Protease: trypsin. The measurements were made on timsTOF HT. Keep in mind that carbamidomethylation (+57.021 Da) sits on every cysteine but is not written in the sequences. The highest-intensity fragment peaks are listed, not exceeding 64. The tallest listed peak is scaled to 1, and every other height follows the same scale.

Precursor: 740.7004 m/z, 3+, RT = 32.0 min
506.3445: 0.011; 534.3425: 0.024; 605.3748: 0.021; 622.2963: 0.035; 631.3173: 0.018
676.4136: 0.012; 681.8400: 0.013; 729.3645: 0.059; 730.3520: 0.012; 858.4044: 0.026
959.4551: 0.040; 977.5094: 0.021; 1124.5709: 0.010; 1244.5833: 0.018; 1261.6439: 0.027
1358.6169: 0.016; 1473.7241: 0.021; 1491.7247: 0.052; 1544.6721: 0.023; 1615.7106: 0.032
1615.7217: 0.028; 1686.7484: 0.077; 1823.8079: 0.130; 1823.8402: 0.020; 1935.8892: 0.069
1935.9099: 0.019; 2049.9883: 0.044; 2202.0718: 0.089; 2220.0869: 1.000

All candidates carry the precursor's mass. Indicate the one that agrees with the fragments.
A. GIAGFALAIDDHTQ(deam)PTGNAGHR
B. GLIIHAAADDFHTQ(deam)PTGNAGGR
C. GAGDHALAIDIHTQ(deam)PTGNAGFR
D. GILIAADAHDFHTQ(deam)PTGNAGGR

It's B: GLIIHAAADDFHTQ(deam)PTGNAGGR. For the b and y ions, the match counts are 1 for A, 19 for B, 1 for C and 13 for D.

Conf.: probable
Assigned peaks: y8 at 729.3645, y9 at 858.4044, y10 at 959.4551, y12++ at 622.2963, y13 at 1358.6169, y15 at 1544.6721, y16 at 1615.7106, y17 at 1686.7484, y18 at 1823.8079, y20 at 2049.9883, b5 at 534.3425, b6 at 605.3748, b7 at 676.4136, b10 at 977.5094, b11 at 1124.5709, b12 at 1261.6439, b12++ at 631.3173, b13++ at 681.8400, b14 at 1491.7247, b14-H2O at 1473.7241, a5 at 506.3445, parent at 2220.0869